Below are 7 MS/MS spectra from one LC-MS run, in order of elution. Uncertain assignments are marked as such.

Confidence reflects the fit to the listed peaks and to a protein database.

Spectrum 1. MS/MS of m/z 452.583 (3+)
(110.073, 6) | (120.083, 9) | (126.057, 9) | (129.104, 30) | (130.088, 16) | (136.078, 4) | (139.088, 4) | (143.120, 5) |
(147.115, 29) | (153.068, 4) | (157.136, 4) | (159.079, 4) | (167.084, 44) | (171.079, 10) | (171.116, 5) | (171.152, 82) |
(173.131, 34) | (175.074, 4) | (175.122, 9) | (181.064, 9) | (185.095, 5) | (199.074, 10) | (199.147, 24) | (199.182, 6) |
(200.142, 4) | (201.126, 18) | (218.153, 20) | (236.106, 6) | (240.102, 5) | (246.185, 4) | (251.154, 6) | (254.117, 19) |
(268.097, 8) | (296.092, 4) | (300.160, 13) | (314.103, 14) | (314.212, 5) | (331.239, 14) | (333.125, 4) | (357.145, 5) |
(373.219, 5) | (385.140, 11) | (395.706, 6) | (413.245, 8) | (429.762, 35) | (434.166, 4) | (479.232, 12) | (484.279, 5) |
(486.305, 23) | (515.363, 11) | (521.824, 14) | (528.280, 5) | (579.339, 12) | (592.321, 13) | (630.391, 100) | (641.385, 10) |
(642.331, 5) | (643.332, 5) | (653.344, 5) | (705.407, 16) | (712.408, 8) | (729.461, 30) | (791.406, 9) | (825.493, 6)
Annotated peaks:
- 147.115: y1 +K
- 218.153: y2 +A
- 331.239: y3 +I
- 373.219: y6++ +REE
- 429.762: y7++ +L
- 486.305: y8++ +I
- 521.824: y9++ +A
- 579.339: y10++ +D
- 199.074: b2 +ES[Dehydrated]
- 314.103: b3 +D
- 385.140: b4 +A
- 129.104: y1-H2O
- 130.088: y1-NH3
- 200.142: y2-H2O
- 201.126: y2-NH3
- 314.212: y3-NH3
- 181.064: b2-H2O
- 296.092: b3-H2O
- 171.079: a2
- 357.145: a4
- 300.160: internal DAI
- 413.245: internal DAIL
Possible identities:
  ES[Dehydrated]DAILREEIAK - 50%
  E[Dehydrated]SDAILREEIAK - 40%
Measured neutral mass: 1354.727 Da

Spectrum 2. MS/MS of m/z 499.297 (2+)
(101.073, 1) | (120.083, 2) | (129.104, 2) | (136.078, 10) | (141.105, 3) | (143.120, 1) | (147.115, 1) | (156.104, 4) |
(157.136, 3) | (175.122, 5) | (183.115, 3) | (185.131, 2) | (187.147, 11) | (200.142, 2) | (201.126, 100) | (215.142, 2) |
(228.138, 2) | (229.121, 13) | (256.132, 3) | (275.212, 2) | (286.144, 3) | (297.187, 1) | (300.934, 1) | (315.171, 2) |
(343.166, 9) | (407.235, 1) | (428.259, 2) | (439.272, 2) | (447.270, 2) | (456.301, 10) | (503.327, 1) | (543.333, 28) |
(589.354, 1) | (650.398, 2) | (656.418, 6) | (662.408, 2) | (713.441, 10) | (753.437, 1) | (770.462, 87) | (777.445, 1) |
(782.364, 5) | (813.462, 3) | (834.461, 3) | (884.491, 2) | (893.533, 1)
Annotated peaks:
- 147.115: y1 +K
- 275.212: y2 +K
- 503.327: y4 +ID
- 650.398: y5 +F
- 813.462: y6 +Y
- 407.235: y6++
- 185.131: b2 +LA
- 129.104: y1-H2O
- 157.136: a2
- 120.083: F immonium
- 136.078: Y immonium
Possible identities:
  LAYFIDKK - 90%
Measured neutral mass: 996.579 Da

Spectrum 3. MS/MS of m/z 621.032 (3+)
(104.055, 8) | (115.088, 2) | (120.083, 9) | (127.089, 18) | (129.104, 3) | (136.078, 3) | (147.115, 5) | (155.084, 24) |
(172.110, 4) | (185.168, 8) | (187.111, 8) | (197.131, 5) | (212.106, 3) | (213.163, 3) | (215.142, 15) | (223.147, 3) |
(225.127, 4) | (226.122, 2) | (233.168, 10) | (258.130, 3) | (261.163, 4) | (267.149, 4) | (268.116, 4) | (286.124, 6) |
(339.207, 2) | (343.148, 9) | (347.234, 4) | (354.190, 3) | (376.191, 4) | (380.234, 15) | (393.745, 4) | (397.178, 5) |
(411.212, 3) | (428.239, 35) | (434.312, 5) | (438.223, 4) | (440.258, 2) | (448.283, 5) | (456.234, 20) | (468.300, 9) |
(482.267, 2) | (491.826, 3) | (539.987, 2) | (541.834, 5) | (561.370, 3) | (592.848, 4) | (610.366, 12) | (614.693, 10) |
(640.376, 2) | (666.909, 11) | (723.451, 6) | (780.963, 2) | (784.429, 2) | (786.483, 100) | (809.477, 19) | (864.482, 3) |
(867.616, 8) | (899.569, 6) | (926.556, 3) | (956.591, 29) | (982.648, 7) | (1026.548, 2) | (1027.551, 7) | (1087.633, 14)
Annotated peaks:
- 468.300: y4
- 926.556: y8
- 541.834: y9++ +R
- 610.366: y10++ +H
- 666.909: y11++ +L
- 723.451: y12++ +I
- 780.963: y13++ +D
- 809.477: y14++ +G
- 539.987: y14+++
- 225.127: b2-H2O
- 397.178: b4-H2O
- 215.142: a2
- 614.693: parent-H2O+++
- 120.083: F immonium
Possible identities:
  ELGDILHRPTFIPVPR as its M+1 isotope - 99%
Measured neutral mass: 1860.074 Da (M+1 peak)

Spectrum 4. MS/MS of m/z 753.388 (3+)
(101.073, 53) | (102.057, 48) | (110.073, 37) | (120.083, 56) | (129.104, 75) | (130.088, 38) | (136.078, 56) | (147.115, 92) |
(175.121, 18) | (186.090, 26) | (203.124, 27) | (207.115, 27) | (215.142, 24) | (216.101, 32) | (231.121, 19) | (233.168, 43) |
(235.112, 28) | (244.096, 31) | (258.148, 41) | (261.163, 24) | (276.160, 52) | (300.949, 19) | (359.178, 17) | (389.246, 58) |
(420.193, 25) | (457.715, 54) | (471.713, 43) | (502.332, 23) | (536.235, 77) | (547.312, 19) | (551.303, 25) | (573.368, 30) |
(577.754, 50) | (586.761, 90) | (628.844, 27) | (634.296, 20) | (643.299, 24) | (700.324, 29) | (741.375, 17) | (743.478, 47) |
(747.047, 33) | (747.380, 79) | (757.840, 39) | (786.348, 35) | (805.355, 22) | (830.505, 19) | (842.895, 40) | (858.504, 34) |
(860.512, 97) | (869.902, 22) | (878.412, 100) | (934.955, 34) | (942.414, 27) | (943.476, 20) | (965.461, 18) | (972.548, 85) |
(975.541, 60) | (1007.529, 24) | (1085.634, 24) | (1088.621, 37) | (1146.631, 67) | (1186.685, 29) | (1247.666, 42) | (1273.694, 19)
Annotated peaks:
- 147.115: y1 +K
- 276.160: y2 +E
- 389.246: y3 +L
- 502.332: y4 +I
- 573.368: y5 +A
- 743.478: y7 +GL
- 858.504: y8 +D
- 972.548: y9 +N
- 1085.634: y10 +L
- 1186.685: y11 +T
- 1007.529: y17++
- 244.096: b2 +NE
- 805.355: b6
- 942.414: b7 +H
- 471.713: b7++
- 536.235: b8++ +E
- 586.761: b9++ +T
- 643.299: b10++ +L
- 700.324: b11++ +N
- 757.840: b12++ +D
- 786.348: b13++ +G
- 842.895: b14++ +L
- 878.412: b15++ +A
- 934.955: b16++ +I
- 129.104: y1-H2O
- 130.088: y1-NH3
- 258.148: y2-H2O
- 577.754: b9-H2O++
- 634.296: b10-H2O++
- 869.902: b15-NH3++
- 216.101: a2
- 747.047: parent-H2O+++
- 747.380: parent-NH3+++
- 215.142: internal TL
- 102.057: E immonium
- 110.073: H immonium
- 120.083: F immonium
Possible identities:
  NEEERFHETLNDGLAILEK as its M+1 isotope - 99%
Measured neutral mass: 2257.142 Da (M+1 peak)

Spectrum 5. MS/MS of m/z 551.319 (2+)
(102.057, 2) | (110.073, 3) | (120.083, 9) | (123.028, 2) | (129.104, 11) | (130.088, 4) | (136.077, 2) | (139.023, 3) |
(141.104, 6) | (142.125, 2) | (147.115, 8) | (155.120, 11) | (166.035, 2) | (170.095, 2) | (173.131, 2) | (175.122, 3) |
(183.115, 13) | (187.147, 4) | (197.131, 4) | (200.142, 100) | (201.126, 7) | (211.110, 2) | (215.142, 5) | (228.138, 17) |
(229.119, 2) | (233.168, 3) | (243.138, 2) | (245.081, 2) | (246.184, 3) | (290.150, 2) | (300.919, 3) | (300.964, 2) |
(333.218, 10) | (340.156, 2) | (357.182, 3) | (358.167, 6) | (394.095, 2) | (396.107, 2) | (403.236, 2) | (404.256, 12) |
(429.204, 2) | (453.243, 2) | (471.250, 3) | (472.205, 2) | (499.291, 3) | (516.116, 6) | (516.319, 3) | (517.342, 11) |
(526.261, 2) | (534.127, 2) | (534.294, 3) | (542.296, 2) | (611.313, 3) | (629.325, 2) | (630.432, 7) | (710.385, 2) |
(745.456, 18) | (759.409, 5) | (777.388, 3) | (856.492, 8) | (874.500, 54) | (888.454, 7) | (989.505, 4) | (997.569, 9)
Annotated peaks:
- 147.115: y1 +K
- 246.184: y2 +V
- 333.218: y3 +S
- 404.256: y4 +A
- 517.342: y5 +I
- 630.432: y6 +I
- 745.456: y7 +D
- 874.500: y8 +E
- 228.138: b2 +NI
- 357.182: b3 +E
- 129.104: y1-H2O
- 130.088: y1-NH3
- 856.492: y8-H2O
- 211.110: b2-NH3
- 340.156: b3-NH3
- 200.142: a2
- 215.142: internal IE-CO
- 243.138: internal IE
- 245.081: internal ED
- 358.167: internal IED
- 471.250: internal IEDI
- 102.057: E immonium
Possible identities:
  NIEDIIASVK - 99%
Measured neutral mass: 1100.623 Da

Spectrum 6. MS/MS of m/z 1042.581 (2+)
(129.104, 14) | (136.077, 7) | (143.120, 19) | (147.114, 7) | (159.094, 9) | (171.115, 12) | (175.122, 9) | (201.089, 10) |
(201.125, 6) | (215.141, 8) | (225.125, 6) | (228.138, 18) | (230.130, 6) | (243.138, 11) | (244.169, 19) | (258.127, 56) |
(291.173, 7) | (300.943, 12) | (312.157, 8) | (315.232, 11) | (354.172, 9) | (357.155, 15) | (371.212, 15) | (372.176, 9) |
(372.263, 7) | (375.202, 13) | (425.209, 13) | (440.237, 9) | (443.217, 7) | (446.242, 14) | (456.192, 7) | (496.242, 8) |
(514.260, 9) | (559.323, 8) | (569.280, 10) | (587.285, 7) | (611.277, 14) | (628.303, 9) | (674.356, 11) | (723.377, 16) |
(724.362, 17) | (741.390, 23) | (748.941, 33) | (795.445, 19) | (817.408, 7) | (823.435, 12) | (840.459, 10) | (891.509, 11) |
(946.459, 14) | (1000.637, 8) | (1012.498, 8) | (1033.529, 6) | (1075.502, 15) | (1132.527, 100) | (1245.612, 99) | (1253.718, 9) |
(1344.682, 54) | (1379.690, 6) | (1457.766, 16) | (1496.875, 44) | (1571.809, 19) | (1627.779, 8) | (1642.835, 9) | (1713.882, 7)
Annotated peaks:
- 147.114: y1 +K
- 244.169: y2 +P
- 372.263: y3 +K
- 1000.637: y9
- 1496.875: y14
- 748.941: y14++
- 258.127: b2 +AW
- 371.212: b3 +L
- 587.285: b5 +SE
- 129.104: y1-H2O
- 440.237: b4-H2O
- 569.280: b5-H2O
- 230.130: a2
- 159.094: W immonium
Possible identities:
  AWLSEPGDNIAMSLILKPK as its M+1 isotope - 90%
Measured neutral mass: 2083.147 Da (M+1 peak)

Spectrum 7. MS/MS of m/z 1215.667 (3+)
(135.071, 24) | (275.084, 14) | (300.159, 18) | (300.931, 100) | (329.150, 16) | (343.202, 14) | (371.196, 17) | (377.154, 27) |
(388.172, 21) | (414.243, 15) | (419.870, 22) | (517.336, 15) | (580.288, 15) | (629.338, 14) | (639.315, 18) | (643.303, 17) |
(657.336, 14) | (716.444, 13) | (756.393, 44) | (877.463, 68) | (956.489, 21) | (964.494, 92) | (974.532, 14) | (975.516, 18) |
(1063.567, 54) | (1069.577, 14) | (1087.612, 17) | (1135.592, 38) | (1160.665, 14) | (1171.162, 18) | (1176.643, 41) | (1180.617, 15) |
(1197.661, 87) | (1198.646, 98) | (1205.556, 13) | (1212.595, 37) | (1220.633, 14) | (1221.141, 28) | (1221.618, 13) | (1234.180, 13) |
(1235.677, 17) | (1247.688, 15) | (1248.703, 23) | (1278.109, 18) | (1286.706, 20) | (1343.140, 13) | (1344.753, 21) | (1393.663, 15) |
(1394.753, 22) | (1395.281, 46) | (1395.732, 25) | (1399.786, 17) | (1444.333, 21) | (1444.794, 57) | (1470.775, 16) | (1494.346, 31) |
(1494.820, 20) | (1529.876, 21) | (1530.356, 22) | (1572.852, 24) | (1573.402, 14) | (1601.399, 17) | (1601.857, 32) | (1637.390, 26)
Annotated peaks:
- 580.288: y5
- 877.463: y8 +PTV
- 964.494: y9 +S
- 1063.567: y10 +V
- 1176.643: y11 +L
- 1247.688: y12 +A
- 1171.162: y22++
- 1235.677: y23++ +E
- 1444.794: y27++
- 1601.857: y31++
- 1637.390: y32++ +A
- 300.159: b3 +LEG
- 371.196: b4 +A
- 657.336: b8
- 756.393: b9 +V
- 639.315: b8-H2O
- 343.202: a4
- 329.150: internal EGAA
Possible identities:
  LEGAAGSAVVTSMEGTRPVLVEIQ[Deamidated]ALVSPTVYGNAR as its M+1 isotope - 50%
  LEGAAGSAVVTSMEGTRPVLVEIQALVSPTVYGNAR as its M+2 isotope - 40%
Measured neutral mass: 3643.979 Da (M+1 peak)

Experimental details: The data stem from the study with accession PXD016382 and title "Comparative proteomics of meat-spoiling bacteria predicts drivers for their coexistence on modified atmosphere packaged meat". Experimental condition: material: bacterial cells; medium: meat simulation medium; time: exponential growth phase. For digestion, trypsin was used. Tandem mass spectra were obtained on Q Exactive HF-X by means of HCD fragmentation.